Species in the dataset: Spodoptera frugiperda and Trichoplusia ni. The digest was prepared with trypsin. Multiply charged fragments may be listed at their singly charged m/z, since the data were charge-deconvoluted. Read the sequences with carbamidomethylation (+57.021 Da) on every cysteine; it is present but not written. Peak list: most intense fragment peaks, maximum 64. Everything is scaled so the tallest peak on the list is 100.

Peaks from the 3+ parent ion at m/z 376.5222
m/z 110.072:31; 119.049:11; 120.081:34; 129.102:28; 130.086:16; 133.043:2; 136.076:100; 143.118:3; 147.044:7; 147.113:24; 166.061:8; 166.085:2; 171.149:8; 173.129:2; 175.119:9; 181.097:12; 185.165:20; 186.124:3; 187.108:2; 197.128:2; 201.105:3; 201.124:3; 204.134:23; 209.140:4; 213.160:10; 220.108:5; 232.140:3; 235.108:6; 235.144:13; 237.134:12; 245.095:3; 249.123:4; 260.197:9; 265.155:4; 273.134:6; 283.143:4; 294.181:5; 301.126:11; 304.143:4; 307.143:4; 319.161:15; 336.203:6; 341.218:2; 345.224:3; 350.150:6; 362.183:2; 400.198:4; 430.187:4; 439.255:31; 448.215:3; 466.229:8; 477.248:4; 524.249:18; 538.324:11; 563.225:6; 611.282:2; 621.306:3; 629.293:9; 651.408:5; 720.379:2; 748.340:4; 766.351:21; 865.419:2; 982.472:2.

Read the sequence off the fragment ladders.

The 3+ precursor ion, m/z 376.5222, has neutral mass 1126.545 Da.

y ladder (C-terminus first), start = water + proton (19.018):
y1 147.113: +128.095 = K
y2 204.134: +57.021 = G
y3 319.161: +115.027 = a gap consistent with D
y4 466.229: +147.068 = F
y5 629.293: +163.064 = Y
y6 766.351: +137.058 = H
y7 865.419: +99.068 = V
Delta mass, final y ion to intact peptide (MH+): 262.13 = a gap that fits V + Y (order open)

Partial sequence: [262.13 Da]VHYF[115.027 Da]GK.

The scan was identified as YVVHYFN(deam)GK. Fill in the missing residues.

262.13 Da is YV, whose residues add up to 262.132.
115.027 Da is N(deam), whose residues add up to 115.027.
The peptide's calculated mass is 1126.545 Da.

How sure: 99%
Ions assigned:
- immonium H, 110.072
- immonium F, 120.081
- y1-H2O+, 129.102
- y1-NH3+, 130.086
- immonium Y, 136.076
- y1+, 147.113
- y2-H2O+, 186.124
- y2-NH3+, 187.108
- y2+, 204.134
- int. VH-CO, 209.140
- a2+, 235.144
- int. VH, 237.134
- int. HY-CO, 273.134
- int. HY, 301.126
- y3+, 319.161
- int. VVH, 336.203
- int. VHY, 400.198
- y4+, 466.229
- int. HYFN(deam), 563.225
- y5+, 629.293
- y6+, 766.351
- y7+, 865.419